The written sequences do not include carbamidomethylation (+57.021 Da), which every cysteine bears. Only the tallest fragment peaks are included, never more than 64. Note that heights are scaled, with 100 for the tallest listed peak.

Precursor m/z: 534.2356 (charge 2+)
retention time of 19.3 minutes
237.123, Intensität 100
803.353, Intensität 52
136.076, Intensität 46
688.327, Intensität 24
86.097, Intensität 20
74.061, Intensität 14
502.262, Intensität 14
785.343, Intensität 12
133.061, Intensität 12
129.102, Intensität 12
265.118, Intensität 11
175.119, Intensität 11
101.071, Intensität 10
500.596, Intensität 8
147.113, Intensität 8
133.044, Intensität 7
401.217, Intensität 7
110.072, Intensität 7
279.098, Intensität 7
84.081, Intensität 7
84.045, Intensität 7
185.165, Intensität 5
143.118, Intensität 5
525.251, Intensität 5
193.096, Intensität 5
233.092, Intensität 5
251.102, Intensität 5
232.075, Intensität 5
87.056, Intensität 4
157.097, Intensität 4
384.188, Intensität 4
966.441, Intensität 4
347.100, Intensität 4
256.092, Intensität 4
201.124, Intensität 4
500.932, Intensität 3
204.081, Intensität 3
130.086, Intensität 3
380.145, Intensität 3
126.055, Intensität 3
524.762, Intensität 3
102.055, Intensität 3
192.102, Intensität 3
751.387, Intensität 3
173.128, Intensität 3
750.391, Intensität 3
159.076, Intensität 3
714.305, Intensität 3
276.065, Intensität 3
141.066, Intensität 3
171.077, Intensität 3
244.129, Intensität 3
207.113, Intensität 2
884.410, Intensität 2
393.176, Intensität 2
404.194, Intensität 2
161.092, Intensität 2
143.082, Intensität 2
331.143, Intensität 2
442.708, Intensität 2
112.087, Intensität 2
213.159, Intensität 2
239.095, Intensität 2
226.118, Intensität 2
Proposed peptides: {"TYDGETPER": "99%"}
Modifications: none
Calculated monoisotopic mass: 1066.4567 Da
Mass error: -0.1 ppm
Explained intensity: 61%
Bond coverage: 5 of 8
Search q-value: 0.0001
Protein's organism: Giardia intestinalis
Order taken from the database: T1-Y2, G4-E5, P7-E8
Peak labels: 175.119 y1 +R, 401.217 y3 +PE, 502.262 y4 +T, 688.327 y6 +GE, 803.353 y7 +D, 265.118 b2 +TY, 380.145 b3 +D, 384.188 y3-NH3, 785.343 y7-H2O, 393.176 y7-H2O^2, 74.061 a1, 237.123 a2, 251.102 YD-CO internal, 279.098 YD internal, 84.045 imm. E-H2O, 102.055 imm. E, 112.087 imm. R-NH3, 136.076 imm. Y

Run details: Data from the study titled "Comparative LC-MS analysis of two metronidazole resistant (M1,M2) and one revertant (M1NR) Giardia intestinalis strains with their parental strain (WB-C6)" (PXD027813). This sample is of Giardia lamblia ATCC 50803 origin. Sample details: material: trophozoite cells; medium: TYI-S-33; strain: WB-C6; genotype: parental, metronidazole sensitive. The digesting enzyme was trypsin. MS/MS on Q Exactive Plus, fragmentation by HCD.